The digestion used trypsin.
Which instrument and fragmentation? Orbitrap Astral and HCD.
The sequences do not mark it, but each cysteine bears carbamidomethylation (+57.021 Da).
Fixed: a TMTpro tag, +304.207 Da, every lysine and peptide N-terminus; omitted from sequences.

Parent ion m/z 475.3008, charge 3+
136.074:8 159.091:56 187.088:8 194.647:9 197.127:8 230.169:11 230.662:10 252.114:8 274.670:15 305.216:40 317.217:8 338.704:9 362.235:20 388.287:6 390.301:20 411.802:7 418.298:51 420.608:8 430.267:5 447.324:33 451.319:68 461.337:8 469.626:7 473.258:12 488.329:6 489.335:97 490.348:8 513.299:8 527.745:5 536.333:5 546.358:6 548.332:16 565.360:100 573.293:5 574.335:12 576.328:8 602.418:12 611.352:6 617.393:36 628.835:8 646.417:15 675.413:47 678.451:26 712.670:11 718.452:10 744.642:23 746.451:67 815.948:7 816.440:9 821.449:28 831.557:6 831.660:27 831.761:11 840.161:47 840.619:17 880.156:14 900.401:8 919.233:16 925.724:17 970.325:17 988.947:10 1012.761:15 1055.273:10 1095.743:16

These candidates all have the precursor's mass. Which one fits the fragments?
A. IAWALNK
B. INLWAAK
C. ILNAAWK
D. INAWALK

The answer is A. Series b and y, matched ions: 7 for A, 2 for B, 2 for C and 2 for D.

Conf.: 98%
Marked peaks:
- y2, 565.360
- b2, 489.335
- y1, 451.319
- b4, 746.451
- imm(W), 159.091
- b1, 418.298
- b3, 675.413
- intact tag, 305.216
- y3, 678.451
- a1, 390.301
- y2-NH3, 548.332
- y2-NH3^2, 274.670
- a4, 718.452
- a2, 461.337
- precursor-NH3^3, 469.626